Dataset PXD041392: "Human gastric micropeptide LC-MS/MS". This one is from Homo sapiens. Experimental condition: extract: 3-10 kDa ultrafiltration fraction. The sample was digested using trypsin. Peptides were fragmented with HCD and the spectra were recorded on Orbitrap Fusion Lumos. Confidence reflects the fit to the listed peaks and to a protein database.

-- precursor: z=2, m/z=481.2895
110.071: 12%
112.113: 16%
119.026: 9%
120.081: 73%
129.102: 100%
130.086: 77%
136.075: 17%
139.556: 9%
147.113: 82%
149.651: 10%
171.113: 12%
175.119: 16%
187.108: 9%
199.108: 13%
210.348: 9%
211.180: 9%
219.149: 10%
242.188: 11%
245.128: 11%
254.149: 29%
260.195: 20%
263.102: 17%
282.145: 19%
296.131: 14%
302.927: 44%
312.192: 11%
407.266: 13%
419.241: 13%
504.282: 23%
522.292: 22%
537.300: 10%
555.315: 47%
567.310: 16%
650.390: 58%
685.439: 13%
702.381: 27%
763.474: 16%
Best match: [Formyl]-GLLKDFLK, highly likely, 90%
Monoisotopic mass: 960.5644 Da
Mass error: +0.0 ppm
Intensity explained: 69%
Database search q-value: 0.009
Order not shown by the fragments: G1-L2
Ion assignments:
120.081  Imm-F
129.102  y1-H2O
130.086  y1-NH3
147.113  y1
171.113  a2
199.108  b2
242.188  y2-H2O
260.195  y2
263.102  int. DF
312.192  b3
407.266  y3
504.282  y4-H2O
522.292  y4
537.300  b5-H2O
555.315  b5
650.390  y5
702.381  b6
763.474  y6